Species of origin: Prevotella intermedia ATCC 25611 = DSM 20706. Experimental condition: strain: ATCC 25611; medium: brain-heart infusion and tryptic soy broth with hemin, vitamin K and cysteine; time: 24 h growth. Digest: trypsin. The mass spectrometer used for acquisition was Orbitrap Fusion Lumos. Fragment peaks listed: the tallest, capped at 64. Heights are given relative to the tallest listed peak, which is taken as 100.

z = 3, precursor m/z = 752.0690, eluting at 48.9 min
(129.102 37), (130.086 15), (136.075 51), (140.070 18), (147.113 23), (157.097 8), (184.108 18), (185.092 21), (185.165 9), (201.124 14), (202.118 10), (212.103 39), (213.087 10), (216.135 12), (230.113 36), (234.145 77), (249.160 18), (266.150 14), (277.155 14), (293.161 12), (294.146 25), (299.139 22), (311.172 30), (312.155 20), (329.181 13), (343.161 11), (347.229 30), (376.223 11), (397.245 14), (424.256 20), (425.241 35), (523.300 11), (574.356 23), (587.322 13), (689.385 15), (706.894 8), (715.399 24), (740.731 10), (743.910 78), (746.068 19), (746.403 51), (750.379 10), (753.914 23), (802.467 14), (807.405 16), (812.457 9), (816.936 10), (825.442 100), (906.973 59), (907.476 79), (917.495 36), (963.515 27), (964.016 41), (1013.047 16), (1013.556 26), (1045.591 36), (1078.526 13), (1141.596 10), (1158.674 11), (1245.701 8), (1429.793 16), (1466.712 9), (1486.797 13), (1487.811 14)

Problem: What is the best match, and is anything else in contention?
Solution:
1. QTVLYYGPSSLKDIDNLLSK - 99%

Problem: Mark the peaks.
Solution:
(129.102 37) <y1-H2O>, (130.086 15) <y1-NH3>, (136.075 51) <Y immonium>, (140.070 18) <?>, (147.113 23) <y1>, (157.097 8) <internal-PS-CO>, (184.108 18) <?>, (185.092 21) <internal-PS>, (185.165 9) <?>, (201.124 14) <internal-TV>, (202.118 10) <a2>, (212.103 39) <b2-H2O>, (213.087 10) <b2-NH3>, (216.135 12) <y2-H2O>, (230.113 36) <b2>, (234.145 77) <y2>, (249.160 18) <internal-LY-CO>, (266.150 14) <?>, (277.155 14) <internal-LY>, (293.161 12) <?>, (294.146 25) <?>, (299.139 22) <?>, (311.172 30) <b3-H2O>, (312.155 20) <b3-NH3>, (329.181 13) <b3>, (343.161 11) <internal-IDN>, (347.229 30) <y3>, (376.223 11) <internal-VLY>, (397.245 14) <?>, (424.256 20) <b4-H2O>, (425.241 35) <b4-NH3>, (523.300 11) <y9²⁺>, (574.356 23) <y5>, (587.322 13) <b5-H2O>, (689.385 15) <y6>, (706.894 8) <?>, (715.399 24) <y13²⁺>, (740.731 10) <?>, (743.910 78) <y14²⁺>, (746.068 19) <parent-H2O³⁺>, (746.403 51) <parent-H2O³⁺ M+1>, (750.379 10) <b6-H2O>, (753.914 23) <?>, (802.467 14) <y7>, (807.405 16) <b7-H2O>, (812.457 9) <?>, (816.936 10) <y15-NH3²⁺>, (825.442 100) <y15²⁺>, (906.973 59) <y16²⁺>, (907.476 79) <y16²⁺ M+1>, (917.495 36) <y8>, (963.515 27) <y17²⁺>, (964.016 41) <y17²⁺ M+1>, (1013.047 16) <y18²⁺>, (1013.556 26) <y18²⁺ M+1>, (1045.591 36) <y9>, (1078.526 13) <b10-H2O>, (1141.596 10) <?>, (1158.674 11) <y10>, (1245.701 8) <y11>, (1429.793 16) <y13>, (1466.712 9) <?>, (1486.797 13) <?>, (1487.811 14) <?>

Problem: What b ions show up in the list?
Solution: b2 and b3.

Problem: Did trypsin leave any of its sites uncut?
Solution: 1; cleavage was missed after K12.